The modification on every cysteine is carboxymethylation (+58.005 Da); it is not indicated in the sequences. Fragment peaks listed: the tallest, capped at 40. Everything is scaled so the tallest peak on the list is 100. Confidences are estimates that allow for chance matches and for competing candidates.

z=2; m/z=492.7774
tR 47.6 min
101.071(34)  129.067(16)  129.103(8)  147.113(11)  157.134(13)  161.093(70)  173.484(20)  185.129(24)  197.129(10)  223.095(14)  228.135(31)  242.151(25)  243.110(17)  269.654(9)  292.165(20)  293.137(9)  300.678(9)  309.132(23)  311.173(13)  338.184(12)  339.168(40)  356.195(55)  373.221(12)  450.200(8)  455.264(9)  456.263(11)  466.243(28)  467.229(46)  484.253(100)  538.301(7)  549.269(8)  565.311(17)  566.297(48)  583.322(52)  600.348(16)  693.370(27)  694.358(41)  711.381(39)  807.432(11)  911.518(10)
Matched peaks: 101.071 is a1+; 157.134 is internal LA-CO; 161.093 is y2+; 185.129 is internal LA; 228.135 is internal NL; 242.151 is internal LQ; 243.110 is b2+; 338.184 is b3-H2O+; 339.168 is b3-NH3+; 356.195 is b3+; 455.264 is internal NLQV; 466.243 is b4-H2O+; 467.229 is b4-NH3+; 484.253 is b4+; 565.311 is b5-H2O+; 566.297 is b5-NH3+; 583.322 is b5+; 693.370 is b6-H2O+; 694.358 is b6-NH3+; 711.381 is b6+; 807.432 is b7-NH3+
Best hit: QNLQVQLAA
P(correct): 0.99
PTMs: none | Calculated monoisotopic mass: 983.5400 Da | Error: +0.3 ppm | Intensity explained: 76% | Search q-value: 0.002 | Protein: Paramyosin (MEDL_24660, A0A8S3RM96) | Protein positions: 253-261 | Neutral mass: 983.540 Da | Order not fixed by the main ion series: Q1-N2

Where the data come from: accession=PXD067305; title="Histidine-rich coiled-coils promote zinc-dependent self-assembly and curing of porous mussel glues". The origin of the sample is Mytilus edulis. The proteins underwent trypsin digestion. The instrument was Orbitrap Fusion.